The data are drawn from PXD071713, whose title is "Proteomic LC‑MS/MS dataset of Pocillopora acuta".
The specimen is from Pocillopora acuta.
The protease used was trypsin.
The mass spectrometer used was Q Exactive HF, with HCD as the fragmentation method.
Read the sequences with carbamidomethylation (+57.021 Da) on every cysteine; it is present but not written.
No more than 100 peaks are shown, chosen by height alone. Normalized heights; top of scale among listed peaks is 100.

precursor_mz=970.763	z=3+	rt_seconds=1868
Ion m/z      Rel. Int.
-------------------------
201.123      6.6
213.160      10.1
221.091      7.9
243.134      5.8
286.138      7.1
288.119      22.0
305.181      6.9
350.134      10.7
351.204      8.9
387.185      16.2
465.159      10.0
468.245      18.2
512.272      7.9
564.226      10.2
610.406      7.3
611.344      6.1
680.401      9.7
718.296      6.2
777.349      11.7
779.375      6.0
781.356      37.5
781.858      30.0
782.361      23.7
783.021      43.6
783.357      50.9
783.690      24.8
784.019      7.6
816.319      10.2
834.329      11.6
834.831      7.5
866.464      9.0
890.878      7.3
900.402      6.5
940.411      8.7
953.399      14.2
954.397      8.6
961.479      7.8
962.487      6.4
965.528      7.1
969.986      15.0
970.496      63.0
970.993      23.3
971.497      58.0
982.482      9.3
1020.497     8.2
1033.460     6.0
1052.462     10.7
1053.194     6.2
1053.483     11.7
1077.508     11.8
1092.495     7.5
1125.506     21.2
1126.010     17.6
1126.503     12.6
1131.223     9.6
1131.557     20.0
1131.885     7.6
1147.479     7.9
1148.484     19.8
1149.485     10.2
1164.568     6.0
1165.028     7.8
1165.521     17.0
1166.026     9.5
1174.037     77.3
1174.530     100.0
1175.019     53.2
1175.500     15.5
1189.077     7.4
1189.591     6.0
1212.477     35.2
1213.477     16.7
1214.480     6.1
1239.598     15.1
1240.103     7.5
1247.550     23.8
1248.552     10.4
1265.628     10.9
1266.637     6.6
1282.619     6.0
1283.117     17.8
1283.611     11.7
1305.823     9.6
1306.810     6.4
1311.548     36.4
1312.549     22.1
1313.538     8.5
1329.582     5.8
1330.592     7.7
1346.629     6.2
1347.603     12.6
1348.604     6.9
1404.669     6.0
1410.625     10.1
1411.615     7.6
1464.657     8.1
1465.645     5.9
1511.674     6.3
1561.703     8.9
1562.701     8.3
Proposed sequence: VDYGEPPSGTCTDEHGNEVADLVYGTK [very likely, 90%]
Molecular formula: C123H184N32O48S
Calculated monoisotopic mass: 2909.2661 Da
Intensity explained: 25%
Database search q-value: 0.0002
Measured neutral mass: 2909.267 Da
Stretches of unproven order: V1-E5, P7-S8, G9-H15, G16-E18, A20-D21, L22-V23, G25-K27
Annotation: 286.138 is VAD internal; 305.181 is y3; 350.134 is YGE internal; 465.159 is DYGE internal; 468.245 is y4; 564.226 is b5; 680.401 is y6; 866.464 is y8; 965.528 is y9; 1033.460 is y19++; 1125.506 is y21++; 1126.010 is y21++ M+1; 1126.503 is y21++ M+2; 1165.028 is y22-H2O++; 1165.521 is y22-NH3++; 1166.026 is y22-NH3++ M+1; 1174.037 is y22++; 1174.530 is y22++ M+1; 1265.628 is y12; 1266.637 is y12 M+1